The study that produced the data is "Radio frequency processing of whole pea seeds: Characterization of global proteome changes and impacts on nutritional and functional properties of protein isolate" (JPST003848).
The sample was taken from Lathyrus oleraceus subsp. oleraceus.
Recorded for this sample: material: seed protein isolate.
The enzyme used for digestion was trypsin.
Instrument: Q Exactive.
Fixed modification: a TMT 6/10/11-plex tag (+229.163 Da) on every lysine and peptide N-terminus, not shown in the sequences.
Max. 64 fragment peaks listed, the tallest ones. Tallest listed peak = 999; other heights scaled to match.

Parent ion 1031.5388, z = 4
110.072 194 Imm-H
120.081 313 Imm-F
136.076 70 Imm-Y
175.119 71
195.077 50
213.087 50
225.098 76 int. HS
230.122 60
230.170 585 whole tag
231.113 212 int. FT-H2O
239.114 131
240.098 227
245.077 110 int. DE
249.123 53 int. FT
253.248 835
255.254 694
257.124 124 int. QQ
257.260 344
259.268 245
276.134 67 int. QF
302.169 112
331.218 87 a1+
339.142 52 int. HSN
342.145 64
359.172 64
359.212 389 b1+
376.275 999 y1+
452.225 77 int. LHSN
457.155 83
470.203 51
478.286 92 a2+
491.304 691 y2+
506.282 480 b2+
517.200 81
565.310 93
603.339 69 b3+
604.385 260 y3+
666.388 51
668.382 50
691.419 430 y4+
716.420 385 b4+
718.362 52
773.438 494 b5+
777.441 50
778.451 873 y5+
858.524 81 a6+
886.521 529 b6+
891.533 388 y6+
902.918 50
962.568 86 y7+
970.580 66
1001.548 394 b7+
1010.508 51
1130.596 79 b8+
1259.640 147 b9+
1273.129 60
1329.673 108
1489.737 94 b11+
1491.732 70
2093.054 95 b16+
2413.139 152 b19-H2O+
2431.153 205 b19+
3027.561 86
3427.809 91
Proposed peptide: EFPLGIDEETEQQYALHSNLLQQFTAISSIDK
Estimated confidence: confident, 99%
Other contenders: none in contention
Modified residues: only the fixed ones; Elemental formula: C179[13C]8H290N42[15N]2O60; Monoisotopic mass: 4122.1203 Da; Precursor mass error: +1.4 ppm; Bonds covered: 19 of 31; Taxon: Pisum sativum; Residues the ladder does not order: T10-E11, Q12-L16, H17-N19, L20-T25